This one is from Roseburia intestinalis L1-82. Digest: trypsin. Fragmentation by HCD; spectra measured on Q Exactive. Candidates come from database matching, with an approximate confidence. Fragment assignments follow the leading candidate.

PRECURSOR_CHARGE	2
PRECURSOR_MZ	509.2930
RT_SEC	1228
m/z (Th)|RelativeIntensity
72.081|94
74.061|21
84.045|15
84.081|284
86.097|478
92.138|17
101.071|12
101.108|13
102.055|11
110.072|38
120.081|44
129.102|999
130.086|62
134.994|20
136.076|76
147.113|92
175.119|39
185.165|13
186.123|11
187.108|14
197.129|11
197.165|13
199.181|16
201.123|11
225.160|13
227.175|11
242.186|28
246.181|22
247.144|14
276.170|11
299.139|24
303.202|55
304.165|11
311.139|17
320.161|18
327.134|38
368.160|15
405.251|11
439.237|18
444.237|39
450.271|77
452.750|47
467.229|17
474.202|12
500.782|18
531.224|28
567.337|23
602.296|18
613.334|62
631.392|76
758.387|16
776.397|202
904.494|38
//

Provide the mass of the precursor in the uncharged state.
A neutral mass of 1016.571 Da follows from (m/z − 1.00728) × 2.

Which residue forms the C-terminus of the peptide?
Lysine, symbol K.

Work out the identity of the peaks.
ion	m/z
y1-H2O	129.10
Imm-L/I	86.10
Imm-K-NH3	84.08
y6	776.40
Imm-V	72.08
y1	147.11
y4	450.27
Imm-Y	136.08
y1-NH3	130.09
y5	613.33
y3	303.20
y7++	452.75
Imm-F	120.08
y7-NH3++	444.24
YY internal	327.13
y7	904.49
b2	242.19
YYFG internal	531.22
YY-CO internal	299.14
y2	246.18
KYYF internal	602.30
prec-NH3++	500.78
YFGV internal	467.23
YF internal	311.14
YFG internal	368.16
Imm-K	101.11
b2-NH3	225.16
YYF internal	474.20
FGV internal	304.17
b3	405.25

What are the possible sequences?
IKYYFGVK
Assignment confidence: 0.99

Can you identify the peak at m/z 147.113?
It is y1 at m/z 147.113: the last residue (K), charge 1+.

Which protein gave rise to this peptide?
Phosphoglucomutase (pgcA_1, C7G6G9), residues 545 to 552.